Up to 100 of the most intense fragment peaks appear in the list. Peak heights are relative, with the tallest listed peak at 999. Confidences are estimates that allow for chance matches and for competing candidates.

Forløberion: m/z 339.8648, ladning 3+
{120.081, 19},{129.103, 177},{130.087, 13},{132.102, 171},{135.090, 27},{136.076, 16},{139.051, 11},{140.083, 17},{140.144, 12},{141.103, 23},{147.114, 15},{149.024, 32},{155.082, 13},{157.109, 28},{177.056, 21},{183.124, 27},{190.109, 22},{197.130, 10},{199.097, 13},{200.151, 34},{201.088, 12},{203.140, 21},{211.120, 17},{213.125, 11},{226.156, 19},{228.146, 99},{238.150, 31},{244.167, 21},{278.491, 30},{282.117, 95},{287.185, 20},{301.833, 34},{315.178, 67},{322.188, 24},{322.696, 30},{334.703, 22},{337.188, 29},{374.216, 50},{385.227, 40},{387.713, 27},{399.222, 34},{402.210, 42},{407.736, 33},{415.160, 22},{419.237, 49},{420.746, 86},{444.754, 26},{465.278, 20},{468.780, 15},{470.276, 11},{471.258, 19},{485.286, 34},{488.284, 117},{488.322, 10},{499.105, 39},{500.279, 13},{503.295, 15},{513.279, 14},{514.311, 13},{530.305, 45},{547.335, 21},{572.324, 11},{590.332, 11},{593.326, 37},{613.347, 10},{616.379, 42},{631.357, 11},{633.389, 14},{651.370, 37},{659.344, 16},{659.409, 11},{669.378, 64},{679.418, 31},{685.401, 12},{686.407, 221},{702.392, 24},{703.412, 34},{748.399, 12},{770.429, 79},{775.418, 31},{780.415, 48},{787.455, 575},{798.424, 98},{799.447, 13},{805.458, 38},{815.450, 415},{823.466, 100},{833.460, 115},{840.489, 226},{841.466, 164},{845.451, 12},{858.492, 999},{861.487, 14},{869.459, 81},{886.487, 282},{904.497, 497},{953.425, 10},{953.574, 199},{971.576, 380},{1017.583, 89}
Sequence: RASSKREAL
Estimated probability: 99%
Not ruled out: none
Molecular formula: C41H76N16O14
Theoretical neutral mass: 1016.5727 Da
Mass error: -0.1 ppm
Intensity explained: 52%
Bonds covered: 8 of 8
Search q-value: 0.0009
Measured neutral mass: 1016.573 Da
Residues the ladder does not order: none
What each peak is:
858.492 a8
787.455 a7
815.450 b7
886.487 b8
686.407 b6
132.102 y1
488.284 y4
228.146 b2
798.424 b7-NH3
1017.583 parent
869.459 b8-NH3
315.178 b3
669.378 b6-NH3
374.216 a4
530.305 b5
616.379 y5
402.210 b4
703.412 y6
485.286 int. KREA
399.222 b7-H2O^2
200.151 a2
334.703 b6-H2O^2
203.140 y2
287.185 a3
471.258 y4-NH3
211.120 b2-NH3
861.487 y8
513.279 b5-NH3
685.401 y6-H2O
470.276 y4-H2O

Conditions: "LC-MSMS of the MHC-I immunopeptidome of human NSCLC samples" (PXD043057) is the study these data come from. The material is from Homo sapiens. These peptides were analyzed without prior protease digestion. Spectra from orbitrap.